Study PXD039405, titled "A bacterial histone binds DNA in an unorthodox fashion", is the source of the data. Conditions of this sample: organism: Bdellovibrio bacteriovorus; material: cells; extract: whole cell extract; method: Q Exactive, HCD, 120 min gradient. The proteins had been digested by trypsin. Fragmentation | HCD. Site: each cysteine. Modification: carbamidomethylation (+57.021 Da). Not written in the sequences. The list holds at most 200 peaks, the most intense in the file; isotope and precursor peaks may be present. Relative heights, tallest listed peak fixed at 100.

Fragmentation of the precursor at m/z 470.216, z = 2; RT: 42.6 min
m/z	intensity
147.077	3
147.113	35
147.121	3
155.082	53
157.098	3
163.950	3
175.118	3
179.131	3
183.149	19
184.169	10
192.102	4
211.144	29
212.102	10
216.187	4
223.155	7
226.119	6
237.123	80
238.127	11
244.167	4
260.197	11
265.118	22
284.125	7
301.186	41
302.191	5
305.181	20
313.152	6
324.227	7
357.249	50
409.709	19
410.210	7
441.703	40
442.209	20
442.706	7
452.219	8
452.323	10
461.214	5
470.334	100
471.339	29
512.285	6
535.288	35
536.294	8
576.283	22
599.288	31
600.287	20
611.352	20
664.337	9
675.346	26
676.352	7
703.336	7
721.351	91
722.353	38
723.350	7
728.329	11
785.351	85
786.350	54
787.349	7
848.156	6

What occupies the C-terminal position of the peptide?
K, that is, lysine.

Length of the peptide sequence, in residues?
9 residues long.

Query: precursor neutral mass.
938.417 Da, found by subtracting 1.00728 from the m/z and multiplying the difference by 2.

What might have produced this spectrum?
1. GPGEFM[+15.9949]GTK 0.99

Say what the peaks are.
[(147.113, "y(1)"), (305.181, "y(3)"), (452.219, "y(4)"), (599.288, "y(5)"), (728.329, "y(6)"), (785.351, "y(7)"), (441.703, "y(8) 2+"), (155.082, "b(2)"), (212.102, "b(3)"), (535.288, "y(5)-CH4SO"), (721.351, "y(7)-CH4SO"), (409.709, "y(8)-CH4SO 2+"), (461.214, "precursor-H2O 2+"), (284.125, "internal PGE"), (410.210, "y(8)-CH4SO 2+ M+1"), (442.209, "y(8) 2+ M+1"), (536.294, "y(5)-CH4SO M+1"), (600.287, "y(5) M+1"), (722.353, "y(7)-CH4SO M+1"), (723.350, "y(7)-CH4SO M+2"), (786.350, "y(7) M+1"), (787.349, "y(7) M+2")]

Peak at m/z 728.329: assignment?
The ion y(6) gives the peak at m/z 728.329; it corresponds to the last 6 residues (EFMGTK), charge 1+.